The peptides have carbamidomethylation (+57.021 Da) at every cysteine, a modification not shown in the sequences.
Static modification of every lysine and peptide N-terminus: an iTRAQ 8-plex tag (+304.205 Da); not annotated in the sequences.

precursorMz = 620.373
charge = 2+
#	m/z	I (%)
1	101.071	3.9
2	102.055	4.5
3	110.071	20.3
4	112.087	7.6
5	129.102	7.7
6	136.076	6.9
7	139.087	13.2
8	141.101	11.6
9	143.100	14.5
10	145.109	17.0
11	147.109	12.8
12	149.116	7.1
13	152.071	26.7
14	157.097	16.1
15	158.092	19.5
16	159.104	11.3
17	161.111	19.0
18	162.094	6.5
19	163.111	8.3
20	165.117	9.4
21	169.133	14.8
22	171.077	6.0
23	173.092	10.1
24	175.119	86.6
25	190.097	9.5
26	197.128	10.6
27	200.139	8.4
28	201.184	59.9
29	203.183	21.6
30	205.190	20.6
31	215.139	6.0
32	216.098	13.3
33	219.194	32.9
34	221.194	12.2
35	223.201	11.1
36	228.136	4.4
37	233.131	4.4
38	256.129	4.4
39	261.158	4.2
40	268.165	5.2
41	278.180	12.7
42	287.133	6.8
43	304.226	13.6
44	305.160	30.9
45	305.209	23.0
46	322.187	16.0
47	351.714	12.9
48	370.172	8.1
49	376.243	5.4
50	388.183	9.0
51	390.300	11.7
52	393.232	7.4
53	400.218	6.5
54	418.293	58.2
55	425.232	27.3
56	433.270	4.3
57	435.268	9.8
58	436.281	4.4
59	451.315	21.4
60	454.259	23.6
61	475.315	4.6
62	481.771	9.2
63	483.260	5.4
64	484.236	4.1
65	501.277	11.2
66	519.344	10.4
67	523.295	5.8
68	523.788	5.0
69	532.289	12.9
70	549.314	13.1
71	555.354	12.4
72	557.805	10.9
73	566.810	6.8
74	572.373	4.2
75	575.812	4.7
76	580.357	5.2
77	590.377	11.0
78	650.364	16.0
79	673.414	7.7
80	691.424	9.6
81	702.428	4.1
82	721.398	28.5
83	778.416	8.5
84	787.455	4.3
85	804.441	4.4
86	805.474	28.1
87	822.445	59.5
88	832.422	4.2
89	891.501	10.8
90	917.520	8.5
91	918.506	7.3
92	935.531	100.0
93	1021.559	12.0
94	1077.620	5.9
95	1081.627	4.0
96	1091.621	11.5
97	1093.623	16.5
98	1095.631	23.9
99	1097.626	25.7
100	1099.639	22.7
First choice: LTATNIFR - 99%
Matched intensity: 32% | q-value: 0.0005 | Source protein: SnoaL-like domain-containing protein (PTTT1_LOCUS12523, A0A8J9T1V0) | Protein positions: 353-360 | Observed mass: 1238.731 Da | Residues whose order the peaks leave open: none
What each peak is: imm R-17 at 112.087, y1-17 at 158.092, y1 at 175.119, int. ATN at 287.133, y2-17 at 305.160, y2 at 322.187, int. TATN at 388.183, a1 at 390.300, int. ATNI at 400.218, b1 at 418.293, y3 at 435.268, b2 at 519.344, y4-17 at 532.289, y4 at 549.314, b3-18 at 572.373, b3 at 590.377, y5 at 650.364, b4-18 at 673.414, b4 at 691.424, y6 at 721.398, b5-18 at 787.455, y7-18 at 804.441, b5 at 805.474, y7 at 822.445

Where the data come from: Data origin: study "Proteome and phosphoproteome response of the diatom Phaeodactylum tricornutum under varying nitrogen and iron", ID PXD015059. Sample origin: Phaeodactylum tricornutum. Enzyme: trypsin. MS instrument: LTQ Orbitrap Velos.